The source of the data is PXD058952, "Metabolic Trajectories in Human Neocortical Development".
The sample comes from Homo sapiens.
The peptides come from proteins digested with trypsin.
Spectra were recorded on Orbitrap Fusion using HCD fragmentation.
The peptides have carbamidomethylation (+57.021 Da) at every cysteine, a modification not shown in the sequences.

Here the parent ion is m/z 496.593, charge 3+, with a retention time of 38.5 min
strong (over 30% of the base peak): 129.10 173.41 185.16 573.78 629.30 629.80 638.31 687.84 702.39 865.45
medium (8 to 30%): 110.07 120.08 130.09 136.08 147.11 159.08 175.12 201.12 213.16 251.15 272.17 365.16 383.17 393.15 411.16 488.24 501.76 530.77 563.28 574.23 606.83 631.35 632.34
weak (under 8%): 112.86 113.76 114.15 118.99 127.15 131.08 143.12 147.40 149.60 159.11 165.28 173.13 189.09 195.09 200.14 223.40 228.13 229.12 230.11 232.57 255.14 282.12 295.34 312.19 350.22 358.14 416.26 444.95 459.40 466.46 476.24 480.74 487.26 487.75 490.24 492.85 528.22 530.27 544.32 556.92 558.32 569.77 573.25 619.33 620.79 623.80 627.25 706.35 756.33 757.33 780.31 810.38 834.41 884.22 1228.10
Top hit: LVESGHYASQQIR
Confidence in the match: confident
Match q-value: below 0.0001; Source protein: Triple functional domain protein (TRIO, O75962); Species: Homo sapiens
Fragment annotation: 110.07 imm. H; 131.08 int(AS-CO); 136.08 imm. Y; 159.08 int(AS); 175.12 y1; 185.16 a2; 195.09 int(GH); 201.12 int(VE-CO); 213.16 b2; 229.12 int(VE); 282.12 int(SGH); 411.16 int(ESGH); 416.26 y3; 501.76 y8++; 530.27 y9++; 544.32 y4; 573.78 y10++; 629.30 y11-H2O++; 629.80 y11-H2O++ isotope; 631.35 y5; 638.31 y11++; 687.84 y12++; 702.39 y6; 865.45 y7